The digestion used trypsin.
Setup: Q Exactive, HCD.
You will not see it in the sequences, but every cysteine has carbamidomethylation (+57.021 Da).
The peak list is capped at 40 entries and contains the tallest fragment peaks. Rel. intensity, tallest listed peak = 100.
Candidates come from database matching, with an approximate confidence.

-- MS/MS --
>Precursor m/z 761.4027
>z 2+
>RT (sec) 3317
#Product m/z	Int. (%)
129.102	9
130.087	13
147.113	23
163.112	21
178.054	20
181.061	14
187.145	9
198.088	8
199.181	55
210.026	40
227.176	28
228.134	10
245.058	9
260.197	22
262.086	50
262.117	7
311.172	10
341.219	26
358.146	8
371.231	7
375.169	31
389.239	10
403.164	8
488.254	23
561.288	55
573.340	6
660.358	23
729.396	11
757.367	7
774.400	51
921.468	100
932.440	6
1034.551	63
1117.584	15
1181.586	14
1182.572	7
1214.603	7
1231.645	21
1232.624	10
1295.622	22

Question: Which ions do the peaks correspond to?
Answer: 129.102: y1-H2O | 130.087: y1-NH3 | 147.113: y1 | 199.181: a2 | 227.176: b2 | 228.134: internal LN | 260.197: y2 | 262.086: internal NM[+15.9949] | 262.117: internal FN | 341.219: b3 | 371.231: y3-H2O | 375.169: internal LNM[+15.9949] | 389.239: y3 | 488.254: b4 | 561.288: y5 | 660.358: y6 | 757.367: y7-NH3 | 774.400: y7 | 921.468: y8 | 1034.551: y9 | 1117.584: y10-CH4SO | 1181.586: y10 | 1295.622: y11

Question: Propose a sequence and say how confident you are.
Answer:
1. ILNM[+15.9949]LFNVGDEIK	99%

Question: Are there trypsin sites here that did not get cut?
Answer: It has none.

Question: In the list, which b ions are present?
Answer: b2, b3 and b4.

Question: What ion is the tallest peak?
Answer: m/z 921.468 is y8: the last 8 residues (FNVGDEIK), charge 1+.

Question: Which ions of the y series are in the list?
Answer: y1, y2, y3, y5, y6, y7, y8, y9, y10 and y11.